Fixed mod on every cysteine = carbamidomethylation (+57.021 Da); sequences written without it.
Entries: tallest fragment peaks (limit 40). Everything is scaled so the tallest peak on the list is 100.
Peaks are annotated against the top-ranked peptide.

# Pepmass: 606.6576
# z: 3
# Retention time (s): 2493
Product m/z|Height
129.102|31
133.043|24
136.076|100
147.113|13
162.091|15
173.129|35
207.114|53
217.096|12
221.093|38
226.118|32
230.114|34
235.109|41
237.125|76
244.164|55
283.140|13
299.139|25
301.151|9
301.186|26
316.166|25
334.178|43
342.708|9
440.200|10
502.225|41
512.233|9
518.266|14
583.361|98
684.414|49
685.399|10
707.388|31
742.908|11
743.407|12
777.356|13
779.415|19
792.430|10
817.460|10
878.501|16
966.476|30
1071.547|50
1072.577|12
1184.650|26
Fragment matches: 129.102 y1-H2O+, 133.043 immonium C(cam), 147.113 y1+, 207.114 a2+, 217.096 b2-H2O+, 230.114 int. TQ, 235.109 b2+, 244.164 y2+, 283.140 int. ATQ-H2O, 301.151 int. ATQ, 301.186 y3+, 316.166 b3-H2O+, 334.178 b3+, 342.708 y7++, 583.361 y6+, 684.414 y7+, 707.388 y13++, 742.908 y14++, 743.407 y14++ 13C, 792.430 y15++, 1071.547 y10+, 1184.650 y11+
Top candidate: FSVATQICNITPGKGPK [99%]
Mods: only the fixed ones | Elemental formula: C80H132N22O24S | Theoretical neutral mass: 1816.9506 Da | Precursor mass error: +0.2 ppm | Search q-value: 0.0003 | Precursor neutral mass: 1816.951 Da | Order not shown by the fragments: F1-S2, T5-Q6, C8-I10, P12-K14

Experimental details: In terms of species, the sample is from Rattus norvegicus. The sample: treatment: vehicle (DMSO); dose: 0 µM (1% DMSO); time: 24 h. The enzyme used for digestion was trypsin. Spectra from Q Exactive.